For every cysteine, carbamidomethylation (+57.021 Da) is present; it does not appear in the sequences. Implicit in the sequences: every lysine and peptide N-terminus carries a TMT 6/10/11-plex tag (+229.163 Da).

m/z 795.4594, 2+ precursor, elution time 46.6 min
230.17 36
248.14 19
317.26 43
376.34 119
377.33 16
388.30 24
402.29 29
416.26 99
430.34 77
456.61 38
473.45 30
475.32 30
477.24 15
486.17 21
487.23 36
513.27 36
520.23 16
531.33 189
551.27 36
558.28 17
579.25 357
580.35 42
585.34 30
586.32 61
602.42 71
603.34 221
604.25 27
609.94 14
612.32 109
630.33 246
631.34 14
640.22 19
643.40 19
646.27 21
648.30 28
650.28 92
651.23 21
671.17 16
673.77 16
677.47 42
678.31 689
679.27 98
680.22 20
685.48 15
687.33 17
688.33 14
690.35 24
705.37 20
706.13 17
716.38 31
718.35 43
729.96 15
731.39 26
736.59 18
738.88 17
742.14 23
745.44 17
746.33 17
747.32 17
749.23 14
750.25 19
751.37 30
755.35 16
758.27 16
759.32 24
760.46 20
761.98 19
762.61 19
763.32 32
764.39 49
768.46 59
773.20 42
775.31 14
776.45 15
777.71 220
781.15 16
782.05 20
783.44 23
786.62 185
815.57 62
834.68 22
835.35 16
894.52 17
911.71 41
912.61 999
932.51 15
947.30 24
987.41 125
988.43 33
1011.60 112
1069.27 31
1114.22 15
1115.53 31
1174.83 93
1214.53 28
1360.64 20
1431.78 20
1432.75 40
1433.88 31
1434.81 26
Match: WYVPPDQVK [0.99]
PTMs: only the fixed ones
Molecular formula: C71[13C]8H118N14[15N]2O18
Calculated monoisotopic mass: 1588.9019 Da
Precursor error: +1.5 ppm
Backbone bonds with an ion: 8 of 8
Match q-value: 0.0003
Protein match: Arf-GAP domain and FG repeat-containing protein 2 (AGFG2, O95081)
Protein positions: 144-152
Stretches of unproven order: none
Interpreted peaks: 376.34 -> y1+, 377.33 -> y1+ 13C, 388.30 -> a1+, 416.26 -> b1+, 475.32 -> y2+, 551.27 -> a2+, 579.25 -> b2+, 580.35 -> b2+ 13C, 585.34 -> y3-H2O+, 586.32 -> y3-NH3+, 603.34 -> y3+, 604.25 -> y3+ 13C, 650.28 -> a3+, 678.31 -> b3+, 679.27 -> b3+ 13C, 718.35 -> y4+, 786.62 -> precursor-H2O++, 815.57 -> y5+, 912.61 -> y6+, 987.41 -> b6+, 988.43 -> b6+ 13C, 1011.60 -> y7+, 1115.53 -> b7+, 1174.83 -> y8+, 1214.53 -> b8+

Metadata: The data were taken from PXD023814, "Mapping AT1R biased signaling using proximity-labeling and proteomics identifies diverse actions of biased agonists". Sample organism: Homo sapiens. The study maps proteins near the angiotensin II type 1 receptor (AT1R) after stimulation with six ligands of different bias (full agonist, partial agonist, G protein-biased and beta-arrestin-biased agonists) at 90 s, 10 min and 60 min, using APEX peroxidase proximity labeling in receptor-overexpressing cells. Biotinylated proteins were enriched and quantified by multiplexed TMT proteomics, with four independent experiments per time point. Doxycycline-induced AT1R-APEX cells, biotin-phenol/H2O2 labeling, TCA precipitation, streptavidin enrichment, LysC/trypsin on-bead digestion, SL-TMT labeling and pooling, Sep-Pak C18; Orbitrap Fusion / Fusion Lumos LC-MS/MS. Sample details: material: cells (streptavidin-enriched proximity-labeled proteins); genotype: doxycycline-inducible AT1R-APEX overexpression; extract: biotin-streptavidin enrichment; method: TMT multiplexed labeling, Orbitrap. Digestion of the proteins employed trypsin. Acquired with CID fragmentation. Fragment masses are of low resolution, good to about 0.5 m/z.